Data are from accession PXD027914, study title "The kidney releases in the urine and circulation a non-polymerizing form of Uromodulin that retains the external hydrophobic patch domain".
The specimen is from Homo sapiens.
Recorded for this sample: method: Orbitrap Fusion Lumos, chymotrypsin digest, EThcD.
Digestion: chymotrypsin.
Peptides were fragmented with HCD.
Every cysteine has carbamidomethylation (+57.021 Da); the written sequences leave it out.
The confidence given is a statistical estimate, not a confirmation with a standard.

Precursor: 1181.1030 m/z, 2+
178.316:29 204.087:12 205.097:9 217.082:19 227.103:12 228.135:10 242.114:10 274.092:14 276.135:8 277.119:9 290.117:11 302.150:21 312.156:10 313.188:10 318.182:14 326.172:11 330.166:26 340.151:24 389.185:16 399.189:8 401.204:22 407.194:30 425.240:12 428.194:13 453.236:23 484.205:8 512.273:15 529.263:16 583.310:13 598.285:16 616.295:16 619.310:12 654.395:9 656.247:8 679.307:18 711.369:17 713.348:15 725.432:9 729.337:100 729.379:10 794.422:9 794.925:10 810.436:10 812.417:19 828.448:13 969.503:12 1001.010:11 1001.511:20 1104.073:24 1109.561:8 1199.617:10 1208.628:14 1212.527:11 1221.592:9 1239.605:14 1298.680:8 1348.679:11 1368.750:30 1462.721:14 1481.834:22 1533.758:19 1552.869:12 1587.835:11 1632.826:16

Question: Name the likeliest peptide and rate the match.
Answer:
  SEIAQSIVANGKGILAADESVGTM | very strong

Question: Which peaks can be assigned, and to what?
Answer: b2 (217.08), y3-H2O (290.12), b3-H2O (312.16), IAQ internal (313.19), b3 (330.17), y4-H2O (389.19), b4 (401.20), y4 (407.19), b5 (529.26), b6-H2O (598.29), b6 (616.30), b7-H2O (711.37), b7 (729.38), b8-H2O (810.44), b8 (828.45), b20-NH3 2+ (969.50), y14 (1348.68), b14 (1368.75), y15 (1462.72), b15 (1481.83), y16 (1533.76), b16 (1552.87), y17 (1632.83)

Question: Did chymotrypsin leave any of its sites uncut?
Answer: 1, after L15.

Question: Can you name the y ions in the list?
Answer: y4, y14, y15, y16 and y17.